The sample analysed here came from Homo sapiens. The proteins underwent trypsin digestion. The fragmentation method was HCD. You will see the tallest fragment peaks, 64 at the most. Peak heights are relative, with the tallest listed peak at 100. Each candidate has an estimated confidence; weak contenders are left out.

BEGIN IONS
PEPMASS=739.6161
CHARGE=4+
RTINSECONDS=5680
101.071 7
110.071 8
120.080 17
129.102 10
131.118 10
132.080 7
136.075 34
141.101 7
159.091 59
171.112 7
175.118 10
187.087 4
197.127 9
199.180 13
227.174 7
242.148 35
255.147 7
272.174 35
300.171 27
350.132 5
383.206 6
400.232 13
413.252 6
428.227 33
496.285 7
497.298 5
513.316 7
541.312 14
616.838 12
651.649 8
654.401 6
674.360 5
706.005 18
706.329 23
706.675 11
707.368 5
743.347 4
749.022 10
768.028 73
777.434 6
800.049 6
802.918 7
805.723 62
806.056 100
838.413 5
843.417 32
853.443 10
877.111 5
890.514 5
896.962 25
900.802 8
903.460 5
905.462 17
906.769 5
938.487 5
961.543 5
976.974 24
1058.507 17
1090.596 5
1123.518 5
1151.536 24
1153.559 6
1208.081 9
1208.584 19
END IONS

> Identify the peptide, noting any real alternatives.
GALWILGEYC(+57.02)STKEDIQSVMTEIRR
P(correct): 90%
Competing matches: none close

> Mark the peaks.
a2 (101.071), imm(Y) (136.075), imm(W) (159.091), internal-LG (171.112), y1 (175.118), internal-IL-CO (199.180), internal-IL (227.174), b3 (242.148), internal-LW-CO (272.174), internal-LW (300.171), internal-GEY (350.132), a4 (400.232), internal-LWI (413.252), b4 (428.227), a5 (513.316), b5 (541.312), y10++ (616.838), y16+++ (651.649), b6 (654.401), y11++ (674.360), y17+++ (706.005), y18+++ (749.022), y19+++ (768.028), y13++ (802.918), y20+++ (805.723), y20+++ isotope (806.056), y21+++ (843.417), y14++ (853.443), y15++ (896.962), y16++ (976.974), y17++ (1058.507), y19++ (1151.536), y20++ (1208.081), y20++ isotope (1208.584)

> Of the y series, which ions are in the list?
y1, y10, y11, y13, y14, y15, y16, y17, y18, y19, y20 and y21.